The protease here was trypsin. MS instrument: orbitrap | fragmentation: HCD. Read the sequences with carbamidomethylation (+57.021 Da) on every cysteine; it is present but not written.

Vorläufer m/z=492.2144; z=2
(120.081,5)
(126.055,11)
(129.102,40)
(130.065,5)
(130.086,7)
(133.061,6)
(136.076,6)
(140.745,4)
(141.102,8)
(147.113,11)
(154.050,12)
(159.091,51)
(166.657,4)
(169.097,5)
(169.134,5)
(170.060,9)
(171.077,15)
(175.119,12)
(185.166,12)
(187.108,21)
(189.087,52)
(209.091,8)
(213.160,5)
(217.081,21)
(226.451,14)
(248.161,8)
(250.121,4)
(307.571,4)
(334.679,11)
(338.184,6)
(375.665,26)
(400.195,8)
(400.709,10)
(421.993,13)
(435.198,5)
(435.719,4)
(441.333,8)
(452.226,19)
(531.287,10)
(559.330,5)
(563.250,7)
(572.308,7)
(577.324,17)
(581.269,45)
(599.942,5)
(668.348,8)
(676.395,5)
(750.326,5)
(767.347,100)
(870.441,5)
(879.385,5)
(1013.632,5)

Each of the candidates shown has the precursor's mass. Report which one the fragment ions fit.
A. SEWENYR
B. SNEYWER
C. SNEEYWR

A. A count of matched b and y ions gives 6 for A, 1 for B and 1 for C.

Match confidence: near certain
What each peak is:
y5 767.347
a2 189.087
Imm-W 159.091
y4 581.269
y5-NH3^2 375.665
b2 217.081
y3 452.226
y1 175.119
y4-H2O 563.250
y2 338.184
Imm-Y 136.076
y5-NH3 750.326
y3-NH3 435.198